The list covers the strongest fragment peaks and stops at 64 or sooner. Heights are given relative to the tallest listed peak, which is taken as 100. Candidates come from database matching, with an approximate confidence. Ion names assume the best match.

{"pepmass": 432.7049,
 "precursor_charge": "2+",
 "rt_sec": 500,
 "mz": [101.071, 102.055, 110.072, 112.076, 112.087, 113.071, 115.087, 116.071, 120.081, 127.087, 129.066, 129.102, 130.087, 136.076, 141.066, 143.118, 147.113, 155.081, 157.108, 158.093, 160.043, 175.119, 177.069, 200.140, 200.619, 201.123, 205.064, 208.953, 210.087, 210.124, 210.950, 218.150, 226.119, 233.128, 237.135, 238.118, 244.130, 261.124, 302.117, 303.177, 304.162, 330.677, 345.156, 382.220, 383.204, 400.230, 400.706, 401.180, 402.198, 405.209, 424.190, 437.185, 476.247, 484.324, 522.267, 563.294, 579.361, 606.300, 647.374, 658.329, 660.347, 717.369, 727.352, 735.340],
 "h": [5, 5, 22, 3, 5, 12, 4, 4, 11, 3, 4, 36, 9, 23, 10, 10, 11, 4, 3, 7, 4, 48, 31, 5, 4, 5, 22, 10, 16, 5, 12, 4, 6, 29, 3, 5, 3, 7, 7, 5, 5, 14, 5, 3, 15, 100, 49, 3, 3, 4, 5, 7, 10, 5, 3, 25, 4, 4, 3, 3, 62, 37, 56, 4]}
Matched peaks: y1 at 175.119 | y2 at 303.177 | y3 at 400.230 | y4 at 563.294 | y5 at 660.347 | y5(2+) at 330.677 | y6 at 717.369 | b2 at 205.064 | b3 at 302.117 | y1-H2O at 157.108 | y1-NH3 at 158.093 | y3-H2O at 382.220 | y3-NH3 at 383.204 | b2-CH4SO at 141.066 | b3-CH4SO at 238.118 | b4-CH4SO at 401.180 | a2 at 177.069 | precursor-CH4SO(2+) at 400.706 | precursor-NH3(2+) at 424.190 | GP-CO internal at 127.087 | GP internal at 155.081 | PQ internal at 226.119 | PY-CO internal at 233.128 | PY internal at 261.124 | Q immonium at 101.071 | R-NH3 immonium at 112.087 | Y immonium at 136.076
Sequence: M(+15.99)GPYPQR - firm
Mods: oxidation on M1 | Mass error: -0.8 ppm | Bond coverage: 6 of 6 | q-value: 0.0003 | Protein match: Hypoxia up-regulated protein 1 (HYOU1, Q9Y4L1) | Species: Homo sapiens | Precursor neutral mass: 863.395 Da

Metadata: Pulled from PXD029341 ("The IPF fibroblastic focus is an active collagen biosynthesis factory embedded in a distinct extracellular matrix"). Species sampled: Homo sapiens. Experimental condition: material: lung tissue, laser capture microdissected; clinical group: non-fibrotic control. Protein digestion was performed with trypsin. Instrument: Q Exactive HF, HCD.